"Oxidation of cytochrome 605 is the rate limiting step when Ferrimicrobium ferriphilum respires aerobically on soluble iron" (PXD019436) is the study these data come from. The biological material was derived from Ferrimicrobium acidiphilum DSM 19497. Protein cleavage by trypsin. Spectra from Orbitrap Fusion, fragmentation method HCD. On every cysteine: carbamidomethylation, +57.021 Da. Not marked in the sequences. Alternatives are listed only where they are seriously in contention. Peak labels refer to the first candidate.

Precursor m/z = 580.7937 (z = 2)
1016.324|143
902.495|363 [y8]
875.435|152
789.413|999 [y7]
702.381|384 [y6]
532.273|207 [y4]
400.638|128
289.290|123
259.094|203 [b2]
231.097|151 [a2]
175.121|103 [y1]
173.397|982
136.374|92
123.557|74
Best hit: EEISGLDLER
Estimated confidence: high, 99%
Close rivals: n/a
Elemental formula: C48H81N13O20 | Theoretical neutral mass: 1159.5721 Da | Intensity explained: 59% | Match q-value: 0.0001 | Protein: Cell wall synthesis protein Wag31 (FEAC_18950, A0A0D8FTG4) | Residues: 197-206 | Species: Ferrimicrobium acidiphilum | Precursor neutral mass: 1159.573 Da